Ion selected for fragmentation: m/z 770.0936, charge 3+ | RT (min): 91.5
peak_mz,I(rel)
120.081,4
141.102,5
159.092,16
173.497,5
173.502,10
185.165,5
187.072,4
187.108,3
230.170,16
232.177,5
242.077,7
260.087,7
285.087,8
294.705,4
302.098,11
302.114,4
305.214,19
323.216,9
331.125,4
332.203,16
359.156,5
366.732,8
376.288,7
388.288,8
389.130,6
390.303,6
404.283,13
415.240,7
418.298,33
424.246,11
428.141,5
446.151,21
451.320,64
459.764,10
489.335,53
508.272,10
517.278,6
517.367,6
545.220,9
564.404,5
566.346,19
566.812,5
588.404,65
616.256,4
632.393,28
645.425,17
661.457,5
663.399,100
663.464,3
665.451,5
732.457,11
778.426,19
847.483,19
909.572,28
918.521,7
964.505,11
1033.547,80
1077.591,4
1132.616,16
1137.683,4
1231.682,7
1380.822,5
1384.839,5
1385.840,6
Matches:
1. [TMTpro]-IAVGSDADVVIWDPDK[TMTpro], 0.99
Modified residues: a TMTpro tag on the N-terminus and a TMTpro tag on K16 | Formula: C92[13C]14H168N20[15N]4O32 | Precursor error: -0.8 ppm | Share of listed intensity explained: 68% | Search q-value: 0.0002 | Taxon: Rattus norvegicus
Peak assignments: y_1+ (451.320), y_2+ (566.346), y_3+ (663.399), y_3++ (332.203), y_4+ (778.426), y_5+ (964.505), y_6+ (1077.591), b_1+ (418.298), b_2+ (489.335), b_3+ (588.404), b_4+ (645.425), b_5+ (732.457), b_6+ (847.483), b_7+ (918.521), b_8+ (1033.547), b_9+ (1132.616), b_10+ (1231.682), a_1+ (390.303), internal-DA (187.072), internal-GSD-H2O (242.077), internal-GSD (260.087), internal-DAD (302.098), internal-WD (302.114), internal-GSDA (331.125), internal-VGSD (359.156), internal-SDAD (389.130), immonium W (159.092), whole tag (305.214)

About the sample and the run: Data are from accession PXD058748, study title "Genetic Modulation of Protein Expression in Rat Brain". Sample from Rattus norvegicus. Conditions of this sample: material: whole brain. The proteins underwent trypsin digestion. Instrument and fragmentation method: Orbitrap Fusion, HCD.